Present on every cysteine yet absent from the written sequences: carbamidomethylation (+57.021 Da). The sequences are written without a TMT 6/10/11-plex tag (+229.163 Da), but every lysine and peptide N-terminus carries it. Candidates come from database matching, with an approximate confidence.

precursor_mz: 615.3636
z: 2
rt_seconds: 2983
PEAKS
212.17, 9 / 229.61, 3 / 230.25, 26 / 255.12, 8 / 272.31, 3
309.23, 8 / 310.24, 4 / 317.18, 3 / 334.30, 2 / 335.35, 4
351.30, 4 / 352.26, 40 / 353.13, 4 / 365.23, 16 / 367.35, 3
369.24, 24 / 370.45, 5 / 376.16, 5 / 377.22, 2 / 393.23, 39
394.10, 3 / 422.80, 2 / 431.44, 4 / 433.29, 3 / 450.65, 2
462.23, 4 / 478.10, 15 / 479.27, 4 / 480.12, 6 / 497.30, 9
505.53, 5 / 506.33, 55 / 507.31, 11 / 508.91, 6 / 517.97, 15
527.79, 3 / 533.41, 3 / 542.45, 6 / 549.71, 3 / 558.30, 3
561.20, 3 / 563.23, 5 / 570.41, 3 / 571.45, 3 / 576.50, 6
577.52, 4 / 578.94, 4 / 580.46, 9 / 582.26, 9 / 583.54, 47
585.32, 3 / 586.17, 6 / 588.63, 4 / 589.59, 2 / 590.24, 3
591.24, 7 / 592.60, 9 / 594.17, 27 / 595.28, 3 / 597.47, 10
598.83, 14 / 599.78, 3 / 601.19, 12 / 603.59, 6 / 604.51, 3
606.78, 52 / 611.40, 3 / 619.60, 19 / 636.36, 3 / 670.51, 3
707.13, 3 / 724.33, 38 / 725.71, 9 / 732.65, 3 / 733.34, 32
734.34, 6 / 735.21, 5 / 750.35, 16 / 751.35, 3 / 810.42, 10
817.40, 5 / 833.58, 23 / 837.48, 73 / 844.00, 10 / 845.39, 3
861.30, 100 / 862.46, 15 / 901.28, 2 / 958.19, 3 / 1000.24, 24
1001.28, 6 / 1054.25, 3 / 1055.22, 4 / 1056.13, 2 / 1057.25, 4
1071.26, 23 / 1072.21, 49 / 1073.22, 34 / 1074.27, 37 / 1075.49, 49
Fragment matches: 369.24: y3 | 497.30: y4 | 611.40: y5 | 724.33: y6 | 837.48: y7 | 393.23: b1 | 506.33: b2 | 733.34: b4 | 255.12: y2-NH3 | 365.23: a1 | 606.78: prec-H2O^2+ | 394.10: b1 iso1 | 507.31: b2 iso1 | 734.34: b4 iso1
Likeliest peptide: YLLNQPPR (0.99)
Precursor mass error: -0.4 ppm; Intensity explained: 30%; Bonds covered: 5 of 7; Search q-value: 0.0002; Residues whose order the peaks leave open: P6-R8

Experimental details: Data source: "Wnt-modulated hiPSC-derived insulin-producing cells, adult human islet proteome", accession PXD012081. Sample source (organism): Homo sapiens. The proteins were cleaved with trypsin. Spectra were recorded on Orbitrap Fusion using CID fragmentation. Expect fragment mass errors of up to 0.5 m/z.